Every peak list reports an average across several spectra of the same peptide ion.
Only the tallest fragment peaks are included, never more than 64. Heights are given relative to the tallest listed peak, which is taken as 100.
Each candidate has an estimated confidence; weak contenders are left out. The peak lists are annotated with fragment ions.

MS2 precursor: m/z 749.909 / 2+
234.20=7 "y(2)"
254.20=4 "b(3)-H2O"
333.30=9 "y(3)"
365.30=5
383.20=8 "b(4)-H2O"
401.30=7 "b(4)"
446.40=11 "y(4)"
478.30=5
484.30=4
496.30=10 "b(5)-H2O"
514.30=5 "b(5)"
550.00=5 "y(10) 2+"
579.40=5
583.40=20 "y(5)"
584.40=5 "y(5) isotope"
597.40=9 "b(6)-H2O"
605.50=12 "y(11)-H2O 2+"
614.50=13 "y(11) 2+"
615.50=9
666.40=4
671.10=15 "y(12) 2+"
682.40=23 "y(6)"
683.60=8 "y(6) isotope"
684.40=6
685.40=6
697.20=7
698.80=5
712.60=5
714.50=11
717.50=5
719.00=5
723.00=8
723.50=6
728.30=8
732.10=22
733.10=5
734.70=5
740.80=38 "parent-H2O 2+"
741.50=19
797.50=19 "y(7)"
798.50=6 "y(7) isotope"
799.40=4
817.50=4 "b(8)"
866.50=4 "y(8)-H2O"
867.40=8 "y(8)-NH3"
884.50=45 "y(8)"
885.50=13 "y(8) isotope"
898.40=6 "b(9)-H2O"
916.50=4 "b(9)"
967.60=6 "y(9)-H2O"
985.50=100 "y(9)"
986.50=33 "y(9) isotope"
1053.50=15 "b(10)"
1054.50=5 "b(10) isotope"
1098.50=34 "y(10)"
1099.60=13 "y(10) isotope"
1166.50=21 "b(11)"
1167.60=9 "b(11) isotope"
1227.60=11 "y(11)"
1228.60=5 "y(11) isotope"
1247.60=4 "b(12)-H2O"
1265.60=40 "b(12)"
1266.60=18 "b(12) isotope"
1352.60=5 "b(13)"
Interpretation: GTIEITSDVHLVSK [high]
Elemental formula: C65H111N17O23
Theoretical neutral mass: 1497.8039 Da
Species: Schizosaccharomyces pombe

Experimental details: Source organism: Schizosaccharomyces pombe. Fragmentation type: CID. Low-resolution MS/MS; allow 0.5 m/z on fragment masses.